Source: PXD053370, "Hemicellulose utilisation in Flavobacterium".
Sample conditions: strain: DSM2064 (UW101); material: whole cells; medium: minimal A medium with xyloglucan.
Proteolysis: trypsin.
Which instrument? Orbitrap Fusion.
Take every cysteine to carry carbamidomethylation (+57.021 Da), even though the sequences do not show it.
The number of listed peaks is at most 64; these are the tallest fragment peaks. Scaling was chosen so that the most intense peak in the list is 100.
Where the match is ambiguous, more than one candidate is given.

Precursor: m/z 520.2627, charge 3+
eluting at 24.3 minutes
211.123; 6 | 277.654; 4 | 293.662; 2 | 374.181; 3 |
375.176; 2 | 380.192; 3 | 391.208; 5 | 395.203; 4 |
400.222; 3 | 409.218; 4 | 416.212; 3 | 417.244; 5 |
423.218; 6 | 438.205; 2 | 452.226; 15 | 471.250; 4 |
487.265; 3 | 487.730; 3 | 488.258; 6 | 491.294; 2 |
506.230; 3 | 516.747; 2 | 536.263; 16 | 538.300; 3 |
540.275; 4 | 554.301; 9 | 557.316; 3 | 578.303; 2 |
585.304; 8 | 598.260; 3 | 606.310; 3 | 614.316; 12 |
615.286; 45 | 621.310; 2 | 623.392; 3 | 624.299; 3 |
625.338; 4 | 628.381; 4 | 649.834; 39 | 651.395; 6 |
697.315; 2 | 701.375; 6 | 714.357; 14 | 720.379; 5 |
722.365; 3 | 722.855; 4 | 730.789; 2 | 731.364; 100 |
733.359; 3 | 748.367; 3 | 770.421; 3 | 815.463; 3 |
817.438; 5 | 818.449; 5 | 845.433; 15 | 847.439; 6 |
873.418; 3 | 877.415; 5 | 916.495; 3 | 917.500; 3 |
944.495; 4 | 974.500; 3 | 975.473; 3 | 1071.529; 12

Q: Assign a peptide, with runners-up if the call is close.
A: PYARPPYVYGGYR, confident, 99%

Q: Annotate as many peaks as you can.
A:
395.20  y3 +GYR
452.23  y4 +G
615.29  y5 +Y
714.36  y6 +V
877.42  y7 +Y
1071.53  y9 +PP
536.26  y9++
614.32  y10++ +R
649.83  y11++ +A
731.36  y12++ +Y
488.26  b4
585.30  b5 +P
845.43  b7 +PY
423.22  b7++
944.50  b8 +V
598.26  y5-NH3
722.86  y12-NH3++
557.32  a5
817.44  a7
916.50  a8
391.21  internal-YAR

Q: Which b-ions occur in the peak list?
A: b4, b5, b7 and b8.

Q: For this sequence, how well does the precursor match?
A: The computed m/z is 520.2649; the error is therefore -4.2 ppm.

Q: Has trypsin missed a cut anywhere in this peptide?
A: No site was missed.